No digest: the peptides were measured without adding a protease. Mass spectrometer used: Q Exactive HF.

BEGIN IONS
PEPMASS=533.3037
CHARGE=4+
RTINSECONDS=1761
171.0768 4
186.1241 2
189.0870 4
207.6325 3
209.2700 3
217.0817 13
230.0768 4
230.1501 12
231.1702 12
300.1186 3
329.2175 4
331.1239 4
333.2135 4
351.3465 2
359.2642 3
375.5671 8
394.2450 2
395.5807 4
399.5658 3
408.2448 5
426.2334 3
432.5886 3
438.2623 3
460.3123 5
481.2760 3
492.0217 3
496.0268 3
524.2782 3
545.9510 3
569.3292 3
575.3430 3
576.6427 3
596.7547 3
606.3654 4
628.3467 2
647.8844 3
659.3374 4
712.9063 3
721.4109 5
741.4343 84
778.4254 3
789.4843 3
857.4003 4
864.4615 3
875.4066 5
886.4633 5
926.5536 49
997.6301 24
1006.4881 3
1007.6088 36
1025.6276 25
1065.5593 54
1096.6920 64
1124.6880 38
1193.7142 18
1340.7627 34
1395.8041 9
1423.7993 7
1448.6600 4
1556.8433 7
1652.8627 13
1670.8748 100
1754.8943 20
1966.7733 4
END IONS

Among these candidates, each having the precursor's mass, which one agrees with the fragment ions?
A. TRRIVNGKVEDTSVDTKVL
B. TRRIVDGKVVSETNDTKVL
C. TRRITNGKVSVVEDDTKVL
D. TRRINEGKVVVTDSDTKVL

Candidate B. Matched fragment ions of the b and y series: 8 for A, 18 for B, 8 for C and 8 for D.

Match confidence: almost certain
Matched peaks: 186.12 = GK internal | 189.09 = SE-CO internal | 207.63 = b3 2+ | 217.08 = SE internal | 230.08 = ND internal | 230.15 = TK internal | 231.17 = y2 | 329.22 = TKV internal | 331.12 = TND internal | 359.26 = y3 | 375.57 = b10 3+ | 460.31 = y4 | 481.28 = b13 3+ | 575.34 = y5 | 606.37 = b11 2+ | 712.91 = b13-NH3 2+ | 721.41 = b13 2+ | 741.43 = b6 | 778.43 = b14 2+ | 886.46 = b16 2+ | 926.55 = b8 | 997.63 = a9 | 1006.49 = y9 | 1007.61 = b9-H2O | 1025.63 = b9 | 1096.69 = a10 | 1124.69 = b10 | 1193.71 = b11-H2O | 1340.76 = b12 | 1423.80 = b13-H2O | 1652.86 = b15-H2O | 1670.87 = b15 | 1754.89 = b16-NH3